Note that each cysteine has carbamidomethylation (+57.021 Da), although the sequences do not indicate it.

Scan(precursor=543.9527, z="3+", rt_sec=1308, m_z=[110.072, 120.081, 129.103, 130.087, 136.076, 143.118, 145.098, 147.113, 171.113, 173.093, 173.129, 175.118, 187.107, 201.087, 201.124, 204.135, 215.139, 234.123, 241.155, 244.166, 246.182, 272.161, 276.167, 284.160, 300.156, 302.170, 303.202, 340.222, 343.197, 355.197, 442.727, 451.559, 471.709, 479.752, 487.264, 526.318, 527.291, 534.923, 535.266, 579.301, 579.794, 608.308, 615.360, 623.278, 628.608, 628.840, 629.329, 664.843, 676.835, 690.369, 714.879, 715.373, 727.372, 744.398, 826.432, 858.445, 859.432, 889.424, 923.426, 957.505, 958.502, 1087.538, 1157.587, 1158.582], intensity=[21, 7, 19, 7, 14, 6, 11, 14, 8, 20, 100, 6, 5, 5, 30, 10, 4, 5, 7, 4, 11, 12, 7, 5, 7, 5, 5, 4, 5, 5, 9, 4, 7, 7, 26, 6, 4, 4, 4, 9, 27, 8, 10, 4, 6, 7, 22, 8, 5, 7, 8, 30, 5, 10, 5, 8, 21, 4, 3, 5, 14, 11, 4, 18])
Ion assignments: internal AV-CO = 143.12 | internal TA-CO = 145.10 | internal AV = 171.11 | internal TA = 173.09 | a_2 = 173.13 | y_1 = 175.12 | internal AE = 201.09 | b_2 = 201.12 | internal IT = 215.14 | internal TAV = 272.16 | y_2 = 276.17 | b_3-H2O = 284.16 | internal VAE = 300.16 | b_3 = 302.17 | internal TAVA = 343.20 | b_4-H2O = 355.20 | y_8^2+ = 479.75 | y_4 = 487.26 | y_9-H2O^2+ = 535.27 | y_10^2+ = 579.79 | y_5 = 615.36 | y_11^2+ = 629.33 | y_12^2+ = 664.84 | y_13^2+ = 715.37 | y_6-NH3 = 727.37 | y_6 = 744.40 | y_7 = 859.43 | y_8 = 958.50 | y_9 = 1087.54 | y_10 = 1158.58
Sequence: SITAVAEVN(+0.98)EKPNTR
Probability correct: 0.98
Modifications: deamidation on N9
Theoretical neutral mass: 1628.8370 Da
Error: -0.4 ppm
Share of listed intensity explained: 64%
Cleavages seen: 12 of 14
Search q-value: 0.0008
Species: Danio rerio
Measured neutral mass: 1628.836 Da
Order not fixed by the main ion series: S1-I2, P12-N13

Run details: This sample is of Danio rerio origin. The sample: material: gastrointestinal tract. Proteins were subjected to digestion with trypsin. The peptide ions were fragmented by HCD; the mass spectrometer was Q Exactive HF.